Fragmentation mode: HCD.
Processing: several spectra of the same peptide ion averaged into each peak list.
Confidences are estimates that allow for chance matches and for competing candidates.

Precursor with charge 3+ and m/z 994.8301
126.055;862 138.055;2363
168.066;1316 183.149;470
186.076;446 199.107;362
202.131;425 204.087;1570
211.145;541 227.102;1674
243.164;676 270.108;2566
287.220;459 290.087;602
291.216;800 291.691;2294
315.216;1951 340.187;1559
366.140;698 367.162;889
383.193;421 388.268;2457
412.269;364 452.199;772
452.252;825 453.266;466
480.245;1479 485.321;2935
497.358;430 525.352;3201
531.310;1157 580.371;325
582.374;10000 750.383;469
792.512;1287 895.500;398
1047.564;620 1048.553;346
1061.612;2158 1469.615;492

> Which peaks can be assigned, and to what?
291.22 [y1], 388.27 [y2], 485.32 [y3], 243.16 [y3(2+)], 582.37 [y4], 291.69 [y4(2+)], 792.51 [y6], 1061.61 [y9], 531.31 [y9(2+)], 202.13 [b1], 315.22 [b2], 412.27 [b3], 525.35 [b4], 895.50 [b8], 1469.62 [b12], 287.22 [a2], 497.36 [a4], 183.15 [int. IP-CO], 199.11 [int. PT], 211.15 [int. IP], 227.10 [int. PE], 270.11 [int. PGD], 340.19 [int. PEL], 367.16 [int. PGDP], 383.19 [int. LPGD], 453.27 [int. PELL], 480.25 [int. PGDPL]

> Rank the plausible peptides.
(itraq4)-GIPLPTGDT(ph)S(ph)PEPELLPGDPLPPPK(itraq4), probability 90% / (itraq4)-GIPLPT(ph)GDTS(ph)PEPELLPGDPLPPPK(itraq4), probability 5%

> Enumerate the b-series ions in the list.
b1, b2, b3, b4, b8 and b12.

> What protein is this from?
Eukaryotic translation initiation factor 3 subunit G (Eif3g, Q9Z1D1), residues 33 to 57.

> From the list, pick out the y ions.
y1, y2, y3, y4, y6 and y9.

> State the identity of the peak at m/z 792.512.
That's y6 at m/z 792.512, in other words the last 6 residues (PLPPPK), charge 1+.